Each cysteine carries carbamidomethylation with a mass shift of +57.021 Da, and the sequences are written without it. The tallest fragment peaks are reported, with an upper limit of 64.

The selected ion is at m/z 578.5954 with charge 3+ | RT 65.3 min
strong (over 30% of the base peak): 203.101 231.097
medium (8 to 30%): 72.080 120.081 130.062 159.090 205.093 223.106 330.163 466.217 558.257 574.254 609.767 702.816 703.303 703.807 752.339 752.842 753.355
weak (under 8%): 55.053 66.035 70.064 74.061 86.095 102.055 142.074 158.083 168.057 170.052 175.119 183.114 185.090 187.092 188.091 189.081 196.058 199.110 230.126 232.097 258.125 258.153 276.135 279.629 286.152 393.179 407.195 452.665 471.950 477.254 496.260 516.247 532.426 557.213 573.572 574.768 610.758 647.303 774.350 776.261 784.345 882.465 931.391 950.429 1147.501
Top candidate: TEVWASEFHDELDR
Probability: 0.99
Monoisotopic mass: 1732.7693 Da; Precursor error: -2.8 ppm; Cleavages seen: 8 of 13; From protein: Large ribosomal subunit protein uL3 (rplC, I3R7Q9); Protein's organism: Haloferax mediterranei
Labelled peaks:
231.10,b2+
203.10,a2+
752.84,y12++ M+1
702.82,y11++
574.25,y9++
752.34,y12++
609.77,y10++
330.16,b3+
466.22,y7++
72.08,immonium V
120.08,immonium F
159.09,immonium W
86.10,immonium L/I
258.13,y4-NH3++
175.12,y1+
784.35,y6+
647.30,y5+
102.06,immonium E
1147.50,y9+
516.25,b4+
74.06,a1+
950.43,b8+

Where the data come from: Origin (species): Haloferax mediterranei ATCC 33500. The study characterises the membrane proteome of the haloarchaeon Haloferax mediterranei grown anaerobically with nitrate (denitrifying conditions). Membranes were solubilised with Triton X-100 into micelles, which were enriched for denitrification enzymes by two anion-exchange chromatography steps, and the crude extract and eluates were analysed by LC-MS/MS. The sample: strain: R-4 (ATCC 33500); material: membrane fraction (detergent micelles); genotype: wild type; treatment: anaerobic with 50 mM nitrate (denitrifying); time: 6 days anaerobic incubation; medium: 20% salt water with 0.5% yeast extract; extract: Triton X-100 solubilised membrane proteins; method: reversed-phase peptide LC, positive ESI QTOF, Auto MS/MS. The sample was digested using trypsin. Fragmentation technique: CID.